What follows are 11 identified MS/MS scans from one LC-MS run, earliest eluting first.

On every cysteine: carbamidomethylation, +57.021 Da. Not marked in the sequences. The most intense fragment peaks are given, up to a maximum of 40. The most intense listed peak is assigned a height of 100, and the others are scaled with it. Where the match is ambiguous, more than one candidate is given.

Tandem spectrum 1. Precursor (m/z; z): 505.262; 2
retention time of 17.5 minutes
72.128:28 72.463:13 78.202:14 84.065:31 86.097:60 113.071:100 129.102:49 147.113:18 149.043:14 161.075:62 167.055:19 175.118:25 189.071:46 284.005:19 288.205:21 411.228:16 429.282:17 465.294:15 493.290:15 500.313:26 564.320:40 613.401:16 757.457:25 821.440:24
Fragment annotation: 147.113: y1 | 564.320: y5 | 821.440: y8 | 411.228: y8(2+) | 189.071: b2 | 129.102: y1-18 | 429.282: y4-64 | 613.401: y6-64 | 757.457: y8-64 | 161.075: a2 | 86.097: immonium L/I
Likeliest peptide: GMGSIAAM[+15.9949]KK [high, 90%]

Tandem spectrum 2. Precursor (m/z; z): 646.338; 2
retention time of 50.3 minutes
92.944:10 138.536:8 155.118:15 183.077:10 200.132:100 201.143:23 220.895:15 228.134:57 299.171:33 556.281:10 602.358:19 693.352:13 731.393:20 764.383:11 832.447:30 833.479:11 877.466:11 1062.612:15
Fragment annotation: 602.358: y6 | 731.393: y7 | 832.447: y8 | 183.077: b2-17
Likeliest peptide: AQM[+15.9949]LTEGIVASR [high, 90%]

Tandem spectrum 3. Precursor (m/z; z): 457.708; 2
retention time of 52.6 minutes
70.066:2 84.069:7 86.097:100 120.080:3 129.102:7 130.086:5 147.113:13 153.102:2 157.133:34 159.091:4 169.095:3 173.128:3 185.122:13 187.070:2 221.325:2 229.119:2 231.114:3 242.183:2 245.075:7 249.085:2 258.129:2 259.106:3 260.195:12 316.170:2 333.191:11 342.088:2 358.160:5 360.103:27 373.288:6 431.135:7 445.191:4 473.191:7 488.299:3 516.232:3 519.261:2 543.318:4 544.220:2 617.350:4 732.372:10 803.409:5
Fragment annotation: 147.113: y1 | 333.191: y2 | 519.261: y4 | 129.102: y1-18 | 130.086: y1-17 | 316.170: y2-17 | 120.080: immonium F | 159.091: immonium W
Likeliest peptide: M[+15.9949]TFADWK [high, 90%]

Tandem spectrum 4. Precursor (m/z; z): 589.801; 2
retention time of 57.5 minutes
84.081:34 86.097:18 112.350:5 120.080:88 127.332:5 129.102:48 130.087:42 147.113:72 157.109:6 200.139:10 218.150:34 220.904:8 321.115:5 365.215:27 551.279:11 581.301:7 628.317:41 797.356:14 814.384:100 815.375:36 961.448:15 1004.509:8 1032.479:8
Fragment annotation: 147.113: y1 | 218.150: y2 | 365.215: y3 | 551.279: y5 | 628.317: b5 | 814.384: b7 | 961.448: b8 | 1032.479: b9 | 129.102: y1-18 | 130.087: y1-17 | 200.139: y2-18 | 797.356: b7-17 | 84.081: immonium K-17 | 86.097: immonium L/I | 120.080: immonium F
Likeliest peptide: RWLGDADFAK [high, 90%]

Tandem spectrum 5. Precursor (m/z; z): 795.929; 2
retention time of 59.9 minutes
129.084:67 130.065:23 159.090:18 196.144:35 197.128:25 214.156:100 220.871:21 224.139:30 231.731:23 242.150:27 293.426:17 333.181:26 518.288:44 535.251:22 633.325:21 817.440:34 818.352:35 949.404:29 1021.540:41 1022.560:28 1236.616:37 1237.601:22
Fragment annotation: 333.181: y3 | 518.288: y5 | 633.325: y6 | 817.440: y8 | 1021.540: y10 | 1236.616: y12 | 242.150: b2 | 224.139: b2-18 | 214.156: a2
Likeliest peptide: QILSQGFALDGKGEK [very high, 99%]

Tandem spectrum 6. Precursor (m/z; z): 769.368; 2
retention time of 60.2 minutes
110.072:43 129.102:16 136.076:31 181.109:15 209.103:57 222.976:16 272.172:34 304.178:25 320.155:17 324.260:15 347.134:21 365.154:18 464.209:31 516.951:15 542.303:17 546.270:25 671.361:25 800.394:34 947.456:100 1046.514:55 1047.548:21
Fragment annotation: 272.172: y2 | 542.303: y5 | 800.394: y7 | 947.456: y8 | 1046.514: y9 | 129.102: a2 | 136.076: immonium Y
Likeliest peptide: VGDGYVFEENGVPR [high, 90%]

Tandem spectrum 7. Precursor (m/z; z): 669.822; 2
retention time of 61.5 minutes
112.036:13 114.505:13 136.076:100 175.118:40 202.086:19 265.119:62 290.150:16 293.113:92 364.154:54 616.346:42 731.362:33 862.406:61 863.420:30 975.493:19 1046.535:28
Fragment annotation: 175.118: y1 | 290.150: y2 | 616.346: y5 | 731.362: y6 | 862.406: y7 | 975.493: y8 | 1046.535: y9 | 293.113: b2 | 364.154: b3 | 265.119: a2 | 136.076: immonium Y
Likeliest peptide: YEAIMDQVVDR [very high, 99%]

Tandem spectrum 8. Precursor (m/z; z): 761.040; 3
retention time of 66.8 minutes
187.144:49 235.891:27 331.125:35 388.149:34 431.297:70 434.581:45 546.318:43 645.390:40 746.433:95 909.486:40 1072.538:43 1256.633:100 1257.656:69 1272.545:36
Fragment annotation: 431.297: y4 | 546.318: y5 | 645.390: y6 | 746.433: y7 | 909.486: y8 | 1072.538: y9 | 1256.633: y11 | 187.144: a2
Likeliest peptide: ITDNM[+15.9949]TGIYPSYYTVDGVKK [high, 90%]

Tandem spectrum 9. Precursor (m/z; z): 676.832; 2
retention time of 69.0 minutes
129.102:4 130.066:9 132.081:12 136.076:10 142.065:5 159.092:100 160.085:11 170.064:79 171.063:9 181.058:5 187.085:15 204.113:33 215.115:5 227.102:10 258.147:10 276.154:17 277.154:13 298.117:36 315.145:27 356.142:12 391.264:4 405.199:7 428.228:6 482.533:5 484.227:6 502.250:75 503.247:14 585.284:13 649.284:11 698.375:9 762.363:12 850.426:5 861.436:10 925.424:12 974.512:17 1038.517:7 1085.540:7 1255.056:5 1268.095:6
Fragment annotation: 276.154: y2 | 405.199: y3 | 502.250: y4 | 649.284: y5 | 762.363: y6 | 925.424: y7 | 1038.517: y8 | 315.145: b2 | 428.228: b3 | 129.102: y1-18 | 258.147: y2-18 | 585.284: y5-64 | 861.436: y7-64 | 974.512: y8-64 | 298.117: b2-17 | 227.102: internal PE | 277.154: internal LY | 356.142: internal PEE | 136.076: immonium Y | 159.092: immonium W
Likeliest peptide: WQLYLM[+15.9949]PEEK [very high, 99%]

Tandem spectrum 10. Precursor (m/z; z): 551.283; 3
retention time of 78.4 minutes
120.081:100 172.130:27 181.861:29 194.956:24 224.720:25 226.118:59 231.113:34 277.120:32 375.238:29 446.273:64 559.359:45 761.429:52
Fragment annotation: 375.238: y3 | 446.273: y4 | 559.359: y5 | 761.429: y7 | 277.120: b2 | 226.118: internal PQ | 120.081: immonium F
Likeliest peptide: EFFEPQLSDLALSR [high, 90%]

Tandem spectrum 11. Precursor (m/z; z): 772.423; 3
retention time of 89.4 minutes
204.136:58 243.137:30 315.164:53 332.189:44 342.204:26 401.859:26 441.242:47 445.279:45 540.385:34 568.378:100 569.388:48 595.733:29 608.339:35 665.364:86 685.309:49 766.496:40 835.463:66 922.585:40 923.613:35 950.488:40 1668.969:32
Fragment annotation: 204.136: y2 | 332.189: y3 | 445.279: y4 | 608.339: y5 | 665.364: y6 | 835.463: y8 | 950.488: y9 | 568.378: b5 | 766.496: b7 | 315.164: y3-17 | 540.385: a5
Likeliest peptide: KNVLIPTLEEDLDGLGYLQGK [high, 90%]

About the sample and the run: The study covers Streptococcus pneumoniae TIGR4 and Streptococcus pneumoniae D39. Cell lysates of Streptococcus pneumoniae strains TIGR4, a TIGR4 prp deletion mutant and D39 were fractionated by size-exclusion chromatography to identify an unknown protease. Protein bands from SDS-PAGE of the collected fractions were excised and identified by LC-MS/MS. Recorded for this sample: strain: D39; genotype: wild type; material: cell lysate; extract: size-exclusion fractions 4-5, >10 kDa, SDS-PAGE band. Digestion protease: trypsin. Recorded on Q Exactive HF.